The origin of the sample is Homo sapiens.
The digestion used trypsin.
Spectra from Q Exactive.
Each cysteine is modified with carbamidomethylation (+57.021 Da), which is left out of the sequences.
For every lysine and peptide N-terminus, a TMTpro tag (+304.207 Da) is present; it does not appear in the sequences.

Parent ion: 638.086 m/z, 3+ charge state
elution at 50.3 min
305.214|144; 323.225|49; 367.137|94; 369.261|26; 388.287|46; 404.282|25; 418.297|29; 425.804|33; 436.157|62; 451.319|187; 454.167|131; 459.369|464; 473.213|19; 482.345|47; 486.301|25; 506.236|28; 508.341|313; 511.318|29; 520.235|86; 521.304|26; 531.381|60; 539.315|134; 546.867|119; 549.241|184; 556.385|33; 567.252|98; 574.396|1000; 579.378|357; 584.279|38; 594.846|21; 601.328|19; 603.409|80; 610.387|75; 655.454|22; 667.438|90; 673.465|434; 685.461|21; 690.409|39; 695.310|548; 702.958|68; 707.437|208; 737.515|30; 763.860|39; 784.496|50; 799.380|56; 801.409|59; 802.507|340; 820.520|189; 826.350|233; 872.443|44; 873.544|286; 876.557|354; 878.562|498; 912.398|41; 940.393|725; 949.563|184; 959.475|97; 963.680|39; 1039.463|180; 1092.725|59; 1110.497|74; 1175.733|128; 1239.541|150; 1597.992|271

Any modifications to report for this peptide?
No, there is none to report.

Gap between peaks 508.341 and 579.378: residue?
The spacing of 71.037 matches alanine (A), whose residue mass is 71.037.

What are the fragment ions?
y1 +K (451.319); y2 +G (508.341); y3 +A (579.378); y4 +Q (707.437); y5 +L (820.520); y6 +E (949.563); y8 +LI (1175.733); b1 +K (737.515); b1^2+ (369.261); b2^2+ +L (425.804); b3 +I (963.680); b3^2+ (482.345); b4 +E (1092.725); b4^2+ (546.867); b5^2+ +L (603.409); b6^2+ +Q (667.438); b7^2+ +A (702.958); y4-NH3 (690.409); intact tag (305.214)

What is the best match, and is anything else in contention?
KLIELQAGK (almost certain)